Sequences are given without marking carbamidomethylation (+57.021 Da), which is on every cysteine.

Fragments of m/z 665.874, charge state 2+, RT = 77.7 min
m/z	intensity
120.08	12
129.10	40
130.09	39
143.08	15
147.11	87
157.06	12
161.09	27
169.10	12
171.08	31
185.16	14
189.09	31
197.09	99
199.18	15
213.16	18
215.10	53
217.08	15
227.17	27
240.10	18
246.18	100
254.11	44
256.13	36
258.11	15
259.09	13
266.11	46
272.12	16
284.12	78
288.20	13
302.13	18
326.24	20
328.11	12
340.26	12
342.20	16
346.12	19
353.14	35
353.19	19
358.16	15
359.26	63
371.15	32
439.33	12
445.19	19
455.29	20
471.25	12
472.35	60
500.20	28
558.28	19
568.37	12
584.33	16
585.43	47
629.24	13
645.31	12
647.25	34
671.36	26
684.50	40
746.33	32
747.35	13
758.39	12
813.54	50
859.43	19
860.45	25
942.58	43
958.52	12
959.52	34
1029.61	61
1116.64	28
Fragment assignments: 147.11 = y1; 246.18 = y2; 359.26 = y3; 472.35 = y4; 585.43 = y5; 684.50 = y6; 813.54 = y7; 942.58 = y8; 1029.61 = y9; 1116.64 = y10; 215.10 = b2; 302.13 = b3; 647.25 = b6; 129.10 = y1-H2O; 130.09 = y1-NH3; 197.09 = b2-H2O; 284.12 = b3-H2O; 500.20 = b5-H2O; 629.24 = b6-H2O; 161.09 = int(TS-CO); 171.08 = int(TS-H2O); 185.16 = int(VL-CO); 189.09 = int(TS); 199.18 = int(LL-CO); 213.16 = int(VL); 217.08 = int(SE); 227.17 = int(LL); 259.09 = int(EE); 326.24 = int(VLL); 328.11 = int(SEE-H2O); 340.26 = int(LLI); 342.20 = int(EVL); 346.12 = int(SEE); 358.16 = int(EEV); 439.33 = int(VLLI); 445.19 = int(SEEV); 455.29 = int(EVLL); 471.25 = int(EEVL)
Candidate: (ac)-ATSSEEVLLIVK - 99%
PTMs: acetylation on the N-terminus | Molecular formula: C59H103N13O21 | Theoretical neutral mass: 1329.7391 Da | Backbone bonds with an ion: 10 of 11 | Measured neutral mass: 1329.733 Da

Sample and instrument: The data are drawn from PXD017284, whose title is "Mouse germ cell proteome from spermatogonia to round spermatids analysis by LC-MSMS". Taxonomy: Mus musculus. Sample details: material: male germ cells; time: round spermatids; fraction: fraction 1. The peptides result from digestion with trypsin. The instrument in this experiment was Q Exactive HF; ions were fragmented by HCD.